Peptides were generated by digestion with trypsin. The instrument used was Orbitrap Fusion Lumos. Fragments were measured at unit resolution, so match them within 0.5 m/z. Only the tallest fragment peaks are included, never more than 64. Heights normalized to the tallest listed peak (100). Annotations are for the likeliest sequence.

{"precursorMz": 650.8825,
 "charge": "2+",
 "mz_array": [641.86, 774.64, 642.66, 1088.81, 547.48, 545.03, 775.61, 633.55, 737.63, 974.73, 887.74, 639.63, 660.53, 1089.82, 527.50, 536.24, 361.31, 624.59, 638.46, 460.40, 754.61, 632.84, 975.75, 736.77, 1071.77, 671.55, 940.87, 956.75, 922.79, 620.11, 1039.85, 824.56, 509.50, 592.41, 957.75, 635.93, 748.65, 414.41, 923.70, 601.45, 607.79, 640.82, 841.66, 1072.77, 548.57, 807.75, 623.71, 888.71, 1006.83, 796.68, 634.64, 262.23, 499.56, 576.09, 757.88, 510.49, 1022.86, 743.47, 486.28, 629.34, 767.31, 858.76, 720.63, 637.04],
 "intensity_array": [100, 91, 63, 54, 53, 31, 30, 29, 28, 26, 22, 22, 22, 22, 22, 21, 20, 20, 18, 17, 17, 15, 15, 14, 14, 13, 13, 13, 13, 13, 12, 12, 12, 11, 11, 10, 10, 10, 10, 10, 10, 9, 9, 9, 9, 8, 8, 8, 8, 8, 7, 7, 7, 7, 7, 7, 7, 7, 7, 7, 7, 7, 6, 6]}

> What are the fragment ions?
y_2 at 262.23, y_3 at 361.31, b_4 at 414.41, y_4 at 460.40, a_5 at 499.56, b_5-18 at 509.50, b_5 at 527.50, y_10(2+) at 545.03, y_5 at 547.48, y_5 isotope at 548.57, y_11(2+) at 601.45, precursor-18(2+) at 641.86, y_6 at 660.53, b_7-17 at 737.63, b_7 at 754.61, y_7 at 774.64, y_7 isotope at 775.61, b_8-17 at 824.56, b_8 at 841.66, y_8 at 887.74, y_8 isotope at 888.71, y_9-18 at 956.75, y_9 at 974.73, y_9 isotope at 975.75, b_10-17 at 1022.86, b_10 at 1039.85, y_10-17 at 1071.77, y_10-17 isotope at 1072.77, y_10 at 1088.81, y_10 isotope at 1089.82

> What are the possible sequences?
VLNSLNLSVVSR, probability 99%